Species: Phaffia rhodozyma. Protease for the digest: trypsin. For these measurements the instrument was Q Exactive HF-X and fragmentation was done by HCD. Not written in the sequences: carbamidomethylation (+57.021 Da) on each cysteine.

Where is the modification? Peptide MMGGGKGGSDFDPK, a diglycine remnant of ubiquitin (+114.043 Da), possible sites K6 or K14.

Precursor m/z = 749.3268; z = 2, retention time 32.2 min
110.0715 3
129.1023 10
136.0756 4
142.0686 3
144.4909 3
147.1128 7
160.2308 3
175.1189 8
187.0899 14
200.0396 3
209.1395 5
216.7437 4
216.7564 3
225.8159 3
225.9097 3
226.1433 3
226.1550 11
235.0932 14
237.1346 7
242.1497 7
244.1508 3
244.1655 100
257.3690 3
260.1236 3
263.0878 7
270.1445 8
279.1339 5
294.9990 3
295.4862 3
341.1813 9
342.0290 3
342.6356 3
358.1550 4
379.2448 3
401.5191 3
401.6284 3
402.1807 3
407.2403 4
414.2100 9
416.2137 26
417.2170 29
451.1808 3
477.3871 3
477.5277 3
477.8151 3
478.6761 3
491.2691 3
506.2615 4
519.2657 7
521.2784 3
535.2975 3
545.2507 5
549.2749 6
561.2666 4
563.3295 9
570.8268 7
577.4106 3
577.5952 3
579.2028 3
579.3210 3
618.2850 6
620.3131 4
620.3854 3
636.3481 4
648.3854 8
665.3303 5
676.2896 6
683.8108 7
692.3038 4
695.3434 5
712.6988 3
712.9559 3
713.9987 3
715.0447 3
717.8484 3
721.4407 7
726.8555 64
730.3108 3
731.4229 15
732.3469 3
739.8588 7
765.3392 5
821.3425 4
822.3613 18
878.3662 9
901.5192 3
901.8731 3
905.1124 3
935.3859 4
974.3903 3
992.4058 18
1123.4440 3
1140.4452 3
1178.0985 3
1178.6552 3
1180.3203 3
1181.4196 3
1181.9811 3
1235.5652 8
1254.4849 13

Take y1 at 147.1128, y2 at 244.1655 and b12 at 1254.4849: this evidence fits K6 and not K14. It is on K6, making the peptide MMGGGK[GG]GGSDFDPK.

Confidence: 99%
Peak identities: 147.1128 -> y1; 244.1655 -> y2; 506.2615 -> y4; 765.3392 -> y7; 822.3613 -> y8; 561.2666 -> y10(2+); 1235.5652 -> y12; 618.2850 -> y12(2+); 683.8108 -> y13(2+); 263.0878 -> b2; 676.2896 -> b6; 1254.4849 -> b12; 129.1023 -> y1-18; 226.1550 -> y2-18; 341.1813 -> y3-18; 358.1550 -> b7-18(2+); 974.3903 -> b10-18; 235.0932 -> a2; 414.2100 -> internal-GGGK[GG]